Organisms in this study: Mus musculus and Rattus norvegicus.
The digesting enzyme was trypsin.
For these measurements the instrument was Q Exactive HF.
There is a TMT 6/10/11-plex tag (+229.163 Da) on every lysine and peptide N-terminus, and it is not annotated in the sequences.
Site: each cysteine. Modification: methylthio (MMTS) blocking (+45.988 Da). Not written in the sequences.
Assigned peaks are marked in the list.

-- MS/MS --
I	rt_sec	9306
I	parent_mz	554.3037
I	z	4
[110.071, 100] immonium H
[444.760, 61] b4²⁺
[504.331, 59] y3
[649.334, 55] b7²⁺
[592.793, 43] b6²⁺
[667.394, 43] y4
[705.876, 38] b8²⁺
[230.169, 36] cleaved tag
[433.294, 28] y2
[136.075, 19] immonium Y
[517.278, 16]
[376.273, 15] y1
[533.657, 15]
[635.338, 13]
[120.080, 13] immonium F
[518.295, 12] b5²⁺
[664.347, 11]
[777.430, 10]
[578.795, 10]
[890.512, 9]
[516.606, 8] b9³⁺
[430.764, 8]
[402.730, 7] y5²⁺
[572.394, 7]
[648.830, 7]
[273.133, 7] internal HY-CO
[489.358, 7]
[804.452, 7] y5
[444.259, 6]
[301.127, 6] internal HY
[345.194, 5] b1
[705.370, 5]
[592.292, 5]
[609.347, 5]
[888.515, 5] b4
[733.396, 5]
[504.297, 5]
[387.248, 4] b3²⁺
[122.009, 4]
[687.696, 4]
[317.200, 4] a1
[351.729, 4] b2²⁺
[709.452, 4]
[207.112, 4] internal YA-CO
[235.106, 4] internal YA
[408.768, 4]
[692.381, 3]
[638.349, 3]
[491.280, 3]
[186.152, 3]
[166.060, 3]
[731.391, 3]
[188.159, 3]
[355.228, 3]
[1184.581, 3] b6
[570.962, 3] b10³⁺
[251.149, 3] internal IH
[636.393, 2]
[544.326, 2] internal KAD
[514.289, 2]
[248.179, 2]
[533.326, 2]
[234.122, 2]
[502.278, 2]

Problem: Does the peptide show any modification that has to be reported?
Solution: No reportable modification.

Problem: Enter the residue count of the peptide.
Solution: It has 13 residues.

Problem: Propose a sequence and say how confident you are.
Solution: DKADFCIIHYAGK
Assignment confidence: almost certain
Also possible: nothing close

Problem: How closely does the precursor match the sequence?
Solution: The m/z should be 554.3059 in theory, so the error is -4.0 ppm.

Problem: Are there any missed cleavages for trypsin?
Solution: missed=1; after K2.

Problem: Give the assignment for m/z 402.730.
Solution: The signal at m/z 402.730 is annotated y5²⁺: the last 5 residues (HYAGK), charge 2+.